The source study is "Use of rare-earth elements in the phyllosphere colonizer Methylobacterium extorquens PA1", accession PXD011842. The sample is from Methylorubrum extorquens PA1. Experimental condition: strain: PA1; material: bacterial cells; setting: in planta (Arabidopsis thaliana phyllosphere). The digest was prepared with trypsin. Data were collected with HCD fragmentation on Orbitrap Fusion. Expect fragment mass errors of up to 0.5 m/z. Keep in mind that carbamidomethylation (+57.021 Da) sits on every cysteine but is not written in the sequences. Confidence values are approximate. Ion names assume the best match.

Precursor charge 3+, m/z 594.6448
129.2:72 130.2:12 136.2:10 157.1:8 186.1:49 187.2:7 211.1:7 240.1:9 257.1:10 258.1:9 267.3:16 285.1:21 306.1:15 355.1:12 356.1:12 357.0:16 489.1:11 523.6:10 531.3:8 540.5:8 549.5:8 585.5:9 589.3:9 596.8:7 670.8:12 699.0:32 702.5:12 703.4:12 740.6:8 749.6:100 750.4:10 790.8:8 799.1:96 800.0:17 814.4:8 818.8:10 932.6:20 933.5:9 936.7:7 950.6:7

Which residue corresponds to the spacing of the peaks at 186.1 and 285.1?
The gap is 99.0, which matches valine (V), residue mass 99.1.

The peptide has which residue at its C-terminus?
The residue is lysine (K).

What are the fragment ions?
y7 = 950.6, y8(2+) +E = 540.5, y9(2+) +L = 596.8, y10(2+) +F = 670.8, y11(2+) +G = 699.0, y12(2+) +T = 749.6, y13(2+) +V = 799.1, b2 +GK = 186.1, b3 +V = 285.1, b7 = 703.4, b14(2+) = 818.8, y1-H2O = 129.2, y8-H2O(2+) = 531.3, y12-H2O(2+) = 740.6, b8-H2O = 814.4, a3 or y2-H2O = 257.1

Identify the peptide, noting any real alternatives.
GKVTGFLEFDRQEQK
Assignment confidence: 99%

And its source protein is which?
Glutamate synthase subunit beta (KEC54_18005, A0AAX3WBY2), residues 2 to 16 (shared; other genes: 1).

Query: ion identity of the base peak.
m/z 749.6: y12(2+), the last 12 residues (TGFLEFDRQEQK), charge 2+.